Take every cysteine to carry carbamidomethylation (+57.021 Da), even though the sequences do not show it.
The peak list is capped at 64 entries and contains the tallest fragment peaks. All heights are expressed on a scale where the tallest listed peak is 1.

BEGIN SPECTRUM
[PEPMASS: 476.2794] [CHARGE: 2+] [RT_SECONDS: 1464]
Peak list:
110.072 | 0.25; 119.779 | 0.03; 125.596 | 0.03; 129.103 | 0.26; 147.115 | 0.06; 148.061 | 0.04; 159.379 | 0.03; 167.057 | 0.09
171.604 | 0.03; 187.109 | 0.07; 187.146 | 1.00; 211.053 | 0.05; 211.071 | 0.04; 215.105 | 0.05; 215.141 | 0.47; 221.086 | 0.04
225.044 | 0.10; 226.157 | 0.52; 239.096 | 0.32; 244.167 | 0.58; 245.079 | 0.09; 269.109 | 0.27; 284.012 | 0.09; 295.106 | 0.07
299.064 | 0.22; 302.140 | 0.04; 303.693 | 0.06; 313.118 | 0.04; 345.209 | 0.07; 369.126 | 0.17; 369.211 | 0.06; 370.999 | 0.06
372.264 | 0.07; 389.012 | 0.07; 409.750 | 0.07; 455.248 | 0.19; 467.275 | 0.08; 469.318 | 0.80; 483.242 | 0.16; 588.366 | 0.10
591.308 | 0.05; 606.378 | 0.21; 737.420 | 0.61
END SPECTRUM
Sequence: TLMHPKPK
Chance of being right: 99%
Also possible: none
Mods: none
Precursor mass error: +7.4 ppm
Share of listed intensity explained: 73%
Species: Homo sapiens
Residues whose order the peaks leave open: T1-L2
Peak annotations:
mz,ion
187.146,a2
469.318,y4
737.420,y6
244.167,y2
226.157,y2-18
215.141,b2
269.109,int MH
129.103,y1-18
110.072,Imm-H
606.378,y5
455.248,a4
483.242,b4
467.275,precursor-18^2+
372.264,y3
303.693,y5^2+
147.115,y1
369.211,y6^2+

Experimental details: Organism of origin: Homo sapiens. The spectra were recorded with HCD fragmentation.